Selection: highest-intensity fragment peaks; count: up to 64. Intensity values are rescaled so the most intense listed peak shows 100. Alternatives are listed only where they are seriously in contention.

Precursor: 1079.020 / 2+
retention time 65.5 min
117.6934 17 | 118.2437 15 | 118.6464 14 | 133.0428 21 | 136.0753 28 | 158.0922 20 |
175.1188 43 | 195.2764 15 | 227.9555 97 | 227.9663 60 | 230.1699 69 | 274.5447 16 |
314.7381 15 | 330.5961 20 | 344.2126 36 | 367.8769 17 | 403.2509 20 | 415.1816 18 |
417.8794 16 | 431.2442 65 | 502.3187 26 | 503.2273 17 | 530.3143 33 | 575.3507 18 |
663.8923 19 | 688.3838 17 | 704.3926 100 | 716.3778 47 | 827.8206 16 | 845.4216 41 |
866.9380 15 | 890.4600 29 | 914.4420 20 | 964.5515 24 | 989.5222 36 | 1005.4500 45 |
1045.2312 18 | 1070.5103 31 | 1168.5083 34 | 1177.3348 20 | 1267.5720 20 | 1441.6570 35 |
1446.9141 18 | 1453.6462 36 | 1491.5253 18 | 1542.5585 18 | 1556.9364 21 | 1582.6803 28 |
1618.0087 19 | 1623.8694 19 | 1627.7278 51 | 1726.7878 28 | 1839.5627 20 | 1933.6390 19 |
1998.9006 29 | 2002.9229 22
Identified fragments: 133.0428 Imm-C(cam), 136.0753 Imm-Y, 158.0922 y1-NH3, 175.1188 y1, 230.1699 cleaved tag, 344.2126 b1, 403.2509 a2, 415.1816 int VGEE, 431.2442 b2, 502.3187 a3, 530.3143 b3, 575.3507 y5, 688.3838 a5, 704.3926 y6, 716.3778 b5, 845.4216 b6, 890.4600 y8, 989.5222 y9, 1005.4500 b7, 1070.5103 precursor-NH3^2, 1168.5083 b8, 1267.5720 b9, 1441.6570 y12, 1453.6462 b11, 1582.6803 b12, 1627.7278 y14, 1726.7878 y15
Possible sequences:
  (+229.16)-NSVGEEC(+57.02)YVADEVITSR (prob. 0.99)
Modified residues: a TMT 6/10/11-plex tag on the N-terminus and carbamidomethylation on C7
Molecular formula: C87[13C]4H146N23[15N]O34S
Calculated mass: 2156.0259 Da
Taxon: Drosophila melanogaster
Observed mass: 2156.025 Da

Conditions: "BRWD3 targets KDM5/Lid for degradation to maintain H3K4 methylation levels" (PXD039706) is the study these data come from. Taxonomy: Drosophila melanogaster. Conditions of this sample: material: embryos; time: 18-24 h after egg laying; extract: anti-HA immunoprecipitation; mixed conditions: BRWD3-HA IP and Oregon-R control IP, 3 replicates each. Protease for the digest: trypsin. Fragmentation was carried out by HCD, with Orbitrap Fusion as the instrument.